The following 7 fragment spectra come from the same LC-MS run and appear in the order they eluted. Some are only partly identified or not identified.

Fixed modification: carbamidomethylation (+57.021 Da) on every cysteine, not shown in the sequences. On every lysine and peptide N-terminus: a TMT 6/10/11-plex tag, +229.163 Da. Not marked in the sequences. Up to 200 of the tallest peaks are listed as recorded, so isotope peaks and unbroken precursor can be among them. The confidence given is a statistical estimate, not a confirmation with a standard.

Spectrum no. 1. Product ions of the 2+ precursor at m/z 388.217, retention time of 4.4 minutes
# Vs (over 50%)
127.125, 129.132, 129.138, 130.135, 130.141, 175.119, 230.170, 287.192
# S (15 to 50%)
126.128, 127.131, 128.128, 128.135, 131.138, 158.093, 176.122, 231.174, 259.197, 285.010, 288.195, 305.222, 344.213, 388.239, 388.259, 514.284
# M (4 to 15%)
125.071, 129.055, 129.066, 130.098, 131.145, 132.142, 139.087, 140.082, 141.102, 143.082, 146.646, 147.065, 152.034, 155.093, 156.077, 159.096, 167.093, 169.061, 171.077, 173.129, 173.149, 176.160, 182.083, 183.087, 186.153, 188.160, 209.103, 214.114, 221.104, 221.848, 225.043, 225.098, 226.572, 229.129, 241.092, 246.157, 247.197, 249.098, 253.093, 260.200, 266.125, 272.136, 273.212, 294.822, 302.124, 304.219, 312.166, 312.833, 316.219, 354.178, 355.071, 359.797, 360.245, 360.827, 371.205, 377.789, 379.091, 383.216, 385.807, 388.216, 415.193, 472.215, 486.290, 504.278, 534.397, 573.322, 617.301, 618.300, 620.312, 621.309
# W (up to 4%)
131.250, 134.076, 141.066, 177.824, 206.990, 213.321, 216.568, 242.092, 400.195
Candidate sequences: none found

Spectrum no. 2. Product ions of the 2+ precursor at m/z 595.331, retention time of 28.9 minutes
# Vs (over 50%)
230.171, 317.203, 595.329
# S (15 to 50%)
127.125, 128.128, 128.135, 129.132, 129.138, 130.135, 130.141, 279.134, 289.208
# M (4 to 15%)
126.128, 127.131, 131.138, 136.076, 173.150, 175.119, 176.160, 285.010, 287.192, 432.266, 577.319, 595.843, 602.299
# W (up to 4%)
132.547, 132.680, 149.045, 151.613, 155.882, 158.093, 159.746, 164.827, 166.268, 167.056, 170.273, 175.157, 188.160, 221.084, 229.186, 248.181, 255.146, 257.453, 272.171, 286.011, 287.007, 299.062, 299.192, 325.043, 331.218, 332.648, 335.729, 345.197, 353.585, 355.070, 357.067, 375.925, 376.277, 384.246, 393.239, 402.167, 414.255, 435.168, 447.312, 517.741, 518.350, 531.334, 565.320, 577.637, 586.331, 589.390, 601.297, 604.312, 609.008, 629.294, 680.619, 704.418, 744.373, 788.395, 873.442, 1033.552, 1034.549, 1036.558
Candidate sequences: unidentified

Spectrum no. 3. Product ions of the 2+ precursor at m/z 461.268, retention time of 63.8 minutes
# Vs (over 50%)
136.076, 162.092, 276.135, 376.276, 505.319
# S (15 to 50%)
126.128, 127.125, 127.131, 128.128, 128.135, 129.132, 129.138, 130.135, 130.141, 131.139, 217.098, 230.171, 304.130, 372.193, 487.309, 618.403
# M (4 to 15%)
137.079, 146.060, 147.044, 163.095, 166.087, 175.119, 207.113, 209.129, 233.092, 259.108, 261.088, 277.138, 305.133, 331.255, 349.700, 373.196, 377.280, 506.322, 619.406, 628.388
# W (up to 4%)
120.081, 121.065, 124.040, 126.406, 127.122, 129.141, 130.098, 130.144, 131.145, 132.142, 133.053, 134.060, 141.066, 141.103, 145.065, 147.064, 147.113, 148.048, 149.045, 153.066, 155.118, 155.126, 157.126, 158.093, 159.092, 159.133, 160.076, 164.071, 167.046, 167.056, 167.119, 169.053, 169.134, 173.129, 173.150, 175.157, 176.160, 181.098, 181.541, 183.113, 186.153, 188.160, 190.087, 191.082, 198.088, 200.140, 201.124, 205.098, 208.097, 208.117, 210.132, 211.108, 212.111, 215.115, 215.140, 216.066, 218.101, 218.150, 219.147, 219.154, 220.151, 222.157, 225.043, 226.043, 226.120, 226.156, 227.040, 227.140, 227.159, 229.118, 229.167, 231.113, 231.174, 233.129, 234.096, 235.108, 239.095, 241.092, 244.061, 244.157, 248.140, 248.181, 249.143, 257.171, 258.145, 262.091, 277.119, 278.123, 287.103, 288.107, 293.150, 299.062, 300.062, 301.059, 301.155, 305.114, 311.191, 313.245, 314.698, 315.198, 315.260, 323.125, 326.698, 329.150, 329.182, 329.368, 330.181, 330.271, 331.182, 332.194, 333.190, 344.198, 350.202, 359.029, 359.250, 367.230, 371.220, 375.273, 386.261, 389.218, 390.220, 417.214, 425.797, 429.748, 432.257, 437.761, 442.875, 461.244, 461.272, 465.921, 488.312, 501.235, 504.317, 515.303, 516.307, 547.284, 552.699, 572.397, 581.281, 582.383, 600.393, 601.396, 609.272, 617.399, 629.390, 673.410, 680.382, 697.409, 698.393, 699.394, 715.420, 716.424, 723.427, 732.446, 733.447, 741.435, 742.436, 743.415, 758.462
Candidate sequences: no reliable match

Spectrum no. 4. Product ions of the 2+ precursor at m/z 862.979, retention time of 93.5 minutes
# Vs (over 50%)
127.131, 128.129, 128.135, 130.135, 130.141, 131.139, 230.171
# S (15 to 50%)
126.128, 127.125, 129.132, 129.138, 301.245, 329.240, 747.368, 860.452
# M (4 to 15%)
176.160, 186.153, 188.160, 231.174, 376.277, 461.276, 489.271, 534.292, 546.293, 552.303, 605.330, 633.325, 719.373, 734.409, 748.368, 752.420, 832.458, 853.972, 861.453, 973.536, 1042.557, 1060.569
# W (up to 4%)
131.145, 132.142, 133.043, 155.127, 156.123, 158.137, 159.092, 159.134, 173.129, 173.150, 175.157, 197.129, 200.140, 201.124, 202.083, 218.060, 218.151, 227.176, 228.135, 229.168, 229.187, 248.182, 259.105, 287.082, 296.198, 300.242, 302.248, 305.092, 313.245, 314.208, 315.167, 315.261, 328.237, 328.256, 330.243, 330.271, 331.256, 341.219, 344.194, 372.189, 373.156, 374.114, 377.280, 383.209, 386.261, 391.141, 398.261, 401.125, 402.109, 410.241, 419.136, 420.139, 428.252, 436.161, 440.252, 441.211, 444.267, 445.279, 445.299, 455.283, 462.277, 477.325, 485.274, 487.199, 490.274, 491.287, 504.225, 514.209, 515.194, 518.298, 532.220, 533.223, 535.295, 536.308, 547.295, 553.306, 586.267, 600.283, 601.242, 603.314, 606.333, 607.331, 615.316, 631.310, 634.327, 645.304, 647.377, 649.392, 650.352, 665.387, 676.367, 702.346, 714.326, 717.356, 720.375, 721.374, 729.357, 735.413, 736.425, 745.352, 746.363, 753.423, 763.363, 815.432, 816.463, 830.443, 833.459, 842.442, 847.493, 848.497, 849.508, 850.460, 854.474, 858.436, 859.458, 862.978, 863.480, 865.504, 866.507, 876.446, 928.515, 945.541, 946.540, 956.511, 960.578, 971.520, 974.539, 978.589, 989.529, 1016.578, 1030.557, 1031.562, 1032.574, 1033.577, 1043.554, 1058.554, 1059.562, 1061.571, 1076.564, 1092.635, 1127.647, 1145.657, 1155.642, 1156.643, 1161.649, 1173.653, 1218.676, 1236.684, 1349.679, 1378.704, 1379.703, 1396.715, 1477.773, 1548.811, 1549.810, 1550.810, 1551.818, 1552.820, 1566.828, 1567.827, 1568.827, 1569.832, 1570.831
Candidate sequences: no peptide assigned

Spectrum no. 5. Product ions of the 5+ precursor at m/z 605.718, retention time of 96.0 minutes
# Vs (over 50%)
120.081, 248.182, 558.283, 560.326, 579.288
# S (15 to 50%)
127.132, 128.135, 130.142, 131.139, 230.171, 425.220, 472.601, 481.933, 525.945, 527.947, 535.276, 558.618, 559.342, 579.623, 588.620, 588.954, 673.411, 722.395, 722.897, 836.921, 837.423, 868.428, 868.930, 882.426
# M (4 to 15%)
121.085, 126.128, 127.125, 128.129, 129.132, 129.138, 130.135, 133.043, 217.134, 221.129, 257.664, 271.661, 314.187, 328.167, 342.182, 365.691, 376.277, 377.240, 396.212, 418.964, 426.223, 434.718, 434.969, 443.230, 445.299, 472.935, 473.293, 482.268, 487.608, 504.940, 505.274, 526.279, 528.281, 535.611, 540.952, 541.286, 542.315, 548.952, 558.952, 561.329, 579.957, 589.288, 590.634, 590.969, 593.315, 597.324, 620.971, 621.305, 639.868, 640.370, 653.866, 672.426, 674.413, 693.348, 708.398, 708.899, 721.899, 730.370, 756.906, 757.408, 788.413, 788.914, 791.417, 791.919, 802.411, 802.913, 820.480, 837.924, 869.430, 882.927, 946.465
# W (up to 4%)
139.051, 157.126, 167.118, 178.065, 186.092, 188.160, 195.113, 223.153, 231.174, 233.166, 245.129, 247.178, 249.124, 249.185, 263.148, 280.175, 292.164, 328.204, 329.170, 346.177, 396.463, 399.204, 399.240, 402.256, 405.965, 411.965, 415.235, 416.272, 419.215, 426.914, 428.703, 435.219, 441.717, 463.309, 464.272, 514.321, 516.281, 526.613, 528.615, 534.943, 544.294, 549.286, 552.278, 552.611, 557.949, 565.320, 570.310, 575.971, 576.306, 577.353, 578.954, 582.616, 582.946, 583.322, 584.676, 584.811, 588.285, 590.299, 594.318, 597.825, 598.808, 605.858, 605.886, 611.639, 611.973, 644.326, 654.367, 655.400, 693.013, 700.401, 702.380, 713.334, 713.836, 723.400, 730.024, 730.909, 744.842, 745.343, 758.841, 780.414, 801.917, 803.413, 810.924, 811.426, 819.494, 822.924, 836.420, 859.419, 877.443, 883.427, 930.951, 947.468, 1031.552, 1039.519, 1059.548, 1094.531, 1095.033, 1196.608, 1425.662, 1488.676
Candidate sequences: unidentified

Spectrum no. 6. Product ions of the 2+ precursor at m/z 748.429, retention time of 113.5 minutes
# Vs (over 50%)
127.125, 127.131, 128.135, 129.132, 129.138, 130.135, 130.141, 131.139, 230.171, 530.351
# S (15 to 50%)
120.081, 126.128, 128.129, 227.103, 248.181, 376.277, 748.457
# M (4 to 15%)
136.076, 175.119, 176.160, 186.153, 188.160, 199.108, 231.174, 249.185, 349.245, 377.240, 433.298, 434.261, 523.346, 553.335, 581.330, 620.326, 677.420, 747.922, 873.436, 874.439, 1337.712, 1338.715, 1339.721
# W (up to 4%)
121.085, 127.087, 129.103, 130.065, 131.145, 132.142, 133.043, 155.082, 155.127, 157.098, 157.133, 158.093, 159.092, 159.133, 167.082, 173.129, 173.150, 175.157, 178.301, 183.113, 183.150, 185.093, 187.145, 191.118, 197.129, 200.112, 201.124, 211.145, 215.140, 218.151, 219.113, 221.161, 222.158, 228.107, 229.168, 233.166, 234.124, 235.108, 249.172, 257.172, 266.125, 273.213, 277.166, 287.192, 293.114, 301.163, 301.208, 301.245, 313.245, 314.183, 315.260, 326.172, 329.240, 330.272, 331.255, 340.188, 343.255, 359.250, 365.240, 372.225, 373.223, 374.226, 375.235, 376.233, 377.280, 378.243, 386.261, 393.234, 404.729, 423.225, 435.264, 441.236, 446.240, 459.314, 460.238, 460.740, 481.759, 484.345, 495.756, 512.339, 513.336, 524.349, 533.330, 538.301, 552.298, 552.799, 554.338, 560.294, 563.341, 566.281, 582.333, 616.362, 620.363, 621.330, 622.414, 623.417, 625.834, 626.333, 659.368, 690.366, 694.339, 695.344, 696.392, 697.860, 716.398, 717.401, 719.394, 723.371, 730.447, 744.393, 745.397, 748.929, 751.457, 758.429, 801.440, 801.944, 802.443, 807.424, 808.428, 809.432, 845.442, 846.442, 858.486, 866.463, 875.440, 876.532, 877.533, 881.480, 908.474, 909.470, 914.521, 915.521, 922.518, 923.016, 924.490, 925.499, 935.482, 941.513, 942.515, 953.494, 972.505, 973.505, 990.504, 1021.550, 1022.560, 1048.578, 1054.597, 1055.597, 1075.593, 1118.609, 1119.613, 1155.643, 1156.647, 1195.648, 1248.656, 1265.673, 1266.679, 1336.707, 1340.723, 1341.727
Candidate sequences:
  FGFYEVFK isolated at M+1 - 90%
Modifications: only the fixed ones | Elemental formula: C70[13C]8H109N11[15N]2O16 | Bond coverage: 7 of 7
Ions assigned:
intact tag 230.171
reporter ion 127.131
reporter ion 131.139
reporter ion 130.141
reporter ion 128.135
reporter ion 130.135
reporter ion 129.132
reporter ion 129.138
reporter ion 127.125
reporter ion 128.129
reporter ion 126.128
y1 376.277
F immonium 120.081
b5 873.436
y2 523.346
intact tag M+1 231.174
b1 377.240
a3 553.335
b3 581.330
b5 M+1 874.439
parent 2+ 747.922
b2 434.261
a1 349.245
Y immonium 136.076
b4 744.393
y1 M+1 377.280
y3 622.414
reporter ion 131.145
a5 845.442
y5 914.521
b6 972.505
F immonium M+1 121.085
a4 716.398
y2 M+1 524.349
b3 M+1 582.333
reporter ion M+1 132.142
b6 M+1 973.505
b4 M+1 745.397
y4 2+ 376.233
y4 751.457
b5 M+2 875.440
y3 M+1 623.417
y5 M+1 915.521
a5 M+1 846.442
a3 M+1 554.338
y7 M+1 1119.613
b1 M+1 378.243
y1-NH3 359.250
a4 M+1 717.401
y7 1118.609
b2 M+1 435.264

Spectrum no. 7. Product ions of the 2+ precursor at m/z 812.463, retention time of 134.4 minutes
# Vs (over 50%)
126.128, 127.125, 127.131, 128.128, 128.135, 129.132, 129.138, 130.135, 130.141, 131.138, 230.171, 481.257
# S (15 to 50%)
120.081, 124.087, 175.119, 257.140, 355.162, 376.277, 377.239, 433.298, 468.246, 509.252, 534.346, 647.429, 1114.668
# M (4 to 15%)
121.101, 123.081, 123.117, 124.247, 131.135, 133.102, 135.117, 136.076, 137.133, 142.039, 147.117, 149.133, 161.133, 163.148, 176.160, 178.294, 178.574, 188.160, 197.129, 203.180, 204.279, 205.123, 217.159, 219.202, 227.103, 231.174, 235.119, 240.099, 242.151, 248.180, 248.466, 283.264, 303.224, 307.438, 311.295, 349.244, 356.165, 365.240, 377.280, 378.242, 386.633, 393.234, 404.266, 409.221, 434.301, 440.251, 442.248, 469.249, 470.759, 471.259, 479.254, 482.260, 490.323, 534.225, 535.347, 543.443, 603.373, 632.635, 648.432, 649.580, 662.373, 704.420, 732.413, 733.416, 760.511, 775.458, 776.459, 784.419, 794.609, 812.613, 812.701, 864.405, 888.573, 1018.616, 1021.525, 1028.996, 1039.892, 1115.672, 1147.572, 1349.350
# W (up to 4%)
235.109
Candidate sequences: no reliable match

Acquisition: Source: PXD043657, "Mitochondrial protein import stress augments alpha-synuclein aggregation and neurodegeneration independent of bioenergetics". Taxon: Mus musculus. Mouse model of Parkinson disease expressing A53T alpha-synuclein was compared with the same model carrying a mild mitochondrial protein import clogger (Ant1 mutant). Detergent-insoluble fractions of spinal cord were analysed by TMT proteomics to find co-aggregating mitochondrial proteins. Recorded for this sample: material: spinal cord, Triton X-100 insoluble fraction; extract: 0.5% Triton X-100 insoluble fraction. The digesting enzyme was trypsin. MS instrument: Orbitrap Fusion Lumos.